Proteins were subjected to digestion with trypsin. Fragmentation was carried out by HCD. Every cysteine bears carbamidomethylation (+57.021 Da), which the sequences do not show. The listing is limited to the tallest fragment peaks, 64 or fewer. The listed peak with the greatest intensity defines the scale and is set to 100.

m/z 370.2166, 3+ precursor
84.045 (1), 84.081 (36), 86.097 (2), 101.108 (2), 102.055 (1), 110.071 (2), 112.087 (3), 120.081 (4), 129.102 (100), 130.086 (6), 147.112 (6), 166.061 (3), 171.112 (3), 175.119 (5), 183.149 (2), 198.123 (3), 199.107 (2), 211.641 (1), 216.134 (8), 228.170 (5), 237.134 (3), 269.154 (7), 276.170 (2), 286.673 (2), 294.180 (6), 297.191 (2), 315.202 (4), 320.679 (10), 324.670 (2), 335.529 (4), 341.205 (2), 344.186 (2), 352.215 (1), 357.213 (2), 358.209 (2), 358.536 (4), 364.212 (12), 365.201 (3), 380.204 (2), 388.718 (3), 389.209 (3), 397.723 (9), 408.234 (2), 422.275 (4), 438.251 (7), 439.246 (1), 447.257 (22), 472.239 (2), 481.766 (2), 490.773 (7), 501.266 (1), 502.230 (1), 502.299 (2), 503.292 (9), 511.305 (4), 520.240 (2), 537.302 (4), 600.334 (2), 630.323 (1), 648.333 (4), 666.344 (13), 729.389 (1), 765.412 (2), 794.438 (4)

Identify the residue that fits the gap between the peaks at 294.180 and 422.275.
Observed difference: 128.095. Matching residue: lysine (K). Residue mass: 128.095.

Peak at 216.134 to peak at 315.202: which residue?
The match is valine (V): gap 99.068, residue mass 99.068.

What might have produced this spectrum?
SKVKEDKFK
Confidence: secure, 99%
Other contenders: n/a

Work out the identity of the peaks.
| m/z | ion |
|---|---|
| 129.102 | y1-H2O+ |
| 84.081 | imm(K-NH3) |
| 447.257 | y7++ |
| 666.344 | y5+ |
| 364.212 | precursor-H2O+++ |
| 397.723 | y6++ |
| 216.134 | b2+ |
| 269.154 | y4++ |
| 438.251 | y7-H2O++ |
| 147.112 | y1+ |
| 294.180 | y2+ |
| 130.086 | y1-NH3+ |
| 511.305 | y8++ |
| 794.438 | y6+ |
| 120.081 | imm(F) |
| 648.333 | y5-H2O+ |
| 537.302 | y4+ |
| 422.275 | y3+ |
| 315.202 | b3+ |
| 388.718 | y6-H2O++ |
| 198.123 | b2-H2O+ |
| 389.209 | y6-NH3++ |
| 408.234 | b7++ |
| 324.670 | y5-H2O++ |
| 199.107 | b2-NH3+ |
| 286.673 | b5++ |
| 472.239 | internal-VKED |
| 520.240 | internal-EDKF |
| 481.766 | b8++ |
| 297.191 | b3-H2O+ |
| 341.205 | y8+++ |
| 344.186 | b6++ |
| 502.299 | y8-H2O++ |
| 357.213 | internal-VKE |
| 101.108 | imm(K) |
| 276.170 | y2-H2O+ |
| 211.641 | y3++ |
| 501.266 | internal-KEDK |
| 102.055 | imm(E) |
| 84.045 | imm(E-H2O) |